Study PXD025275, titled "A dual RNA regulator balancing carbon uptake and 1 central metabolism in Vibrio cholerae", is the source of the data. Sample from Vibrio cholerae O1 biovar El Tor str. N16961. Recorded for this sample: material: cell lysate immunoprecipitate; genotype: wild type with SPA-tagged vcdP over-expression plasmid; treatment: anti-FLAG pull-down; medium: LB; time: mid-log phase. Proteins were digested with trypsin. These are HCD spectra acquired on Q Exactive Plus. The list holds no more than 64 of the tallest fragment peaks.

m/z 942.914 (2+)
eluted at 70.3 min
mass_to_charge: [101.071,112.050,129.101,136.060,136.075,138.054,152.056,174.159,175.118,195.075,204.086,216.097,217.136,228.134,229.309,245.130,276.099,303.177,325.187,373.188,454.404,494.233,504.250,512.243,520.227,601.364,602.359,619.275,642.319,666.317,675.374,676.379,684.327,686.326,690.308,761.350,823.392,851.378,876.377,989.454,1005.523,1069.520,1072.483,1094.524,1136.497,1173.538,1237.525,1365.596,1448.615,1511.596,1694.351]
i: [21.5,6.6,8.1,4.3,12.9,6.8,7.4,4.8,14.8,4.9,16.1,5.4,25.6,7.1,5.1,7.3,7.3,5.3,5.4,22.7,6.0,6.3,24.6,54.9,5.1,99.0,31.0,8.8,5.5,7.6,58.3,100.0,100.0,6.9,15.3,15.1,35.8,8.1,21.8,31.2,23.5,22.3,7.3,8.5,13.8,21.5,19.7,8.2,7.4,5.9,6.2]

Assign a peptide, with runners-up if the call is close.
#1 MIQM[+15.9949]QTM[+15.9949]LDAADNSGAR (confidence 99%)

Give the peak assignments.
imm(Q) = 101.071, y1 = 175.118, int. SGA = 216.097, a2 = 217.136, b2 = 245.130, y3 = 303.177, b3 = 373.188, y5 = 504.250, b4 = 520.227, y6 = 619.275, y7 = 690.308, y8 = 761.350, y9 = 876.377, y10 = 989.454, y11 = 1136.497, y12-CH4SO = 1173.538, y13 = 1365.596

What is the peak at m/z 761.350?
The ion y8 gives the peak at m/z 761.350; it corresponds to the last 8 residues (AADNSGAR), charge 1+.